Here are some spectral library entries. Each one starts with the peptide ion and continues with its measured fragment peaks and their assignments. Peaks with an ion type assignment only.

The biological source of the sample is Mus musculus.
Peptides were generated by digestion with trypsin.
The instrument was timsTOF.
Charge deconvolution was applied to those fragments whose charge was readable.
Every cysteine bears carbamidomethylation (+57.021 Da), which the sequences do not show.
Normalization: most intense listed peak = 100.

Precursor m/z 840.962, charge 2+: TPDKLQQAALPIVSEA
183.1494 43 int LP-CO
187.1080 7 int VS
189.0870 13 int SE-CO
201.0871 25 y2-H2O
211.1443 62 int LP
217.0820 31 int SE
219.0977 9 y2
306.1298 14 y3
310.2126 39 int PIV
324.2279 5 int LPI
397.2462 11 int PIVS
405.1987 10 y4
442.2301 6 b4
526.2886 12 int PIVSE
555.3142 6 b5
615.3358 39 y6
683.3751 7 b6
728.4213 6 y7
811.4379 7 b7
882.4716 9 b8
953.5057 33 b9
1048.5773 6 b10-H2O
1049.5782 8 b10-H2O isotope
1066.5905 100 b10
1145.6333 8 b11-H2O
1163.6434 26 b11
1276.7297 20 b12
1375.8032 7 b13
Assignment confidence: 98%

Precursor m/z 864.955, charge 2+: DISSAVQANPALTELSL
132.1021 15 y1
169.0976 16 int PA
187.1444 12 int LT-CO
197.1289 18 int LT-H2O
201.1236 100 a2
212.1029 12 int NP
213.0869 13 int TE-H2O
215.1391 31 int LT
219.1339 48 y2
228.1337 13 int VQ
229.1187 50 b2
231.0975 36 int TE
243.1335 18 int EL
282.1807 13 int PAL
283.1407 16 int ANP
298.1394 13 b3-H2O
316.1497 19 b3
326.1690 16 int LTE-H2O
344.1789 28 int LTE
385.1716 17 b4-H2O
456.2092 58 b5-H2O
474.2198 28 b5
512.2722 16 int PALTE
573.2897 25 b6
701.3450 12 b7
772.3828 18 b8
843.4828 16 y8
1054.5179 33 b11
Assignment confidence: 99%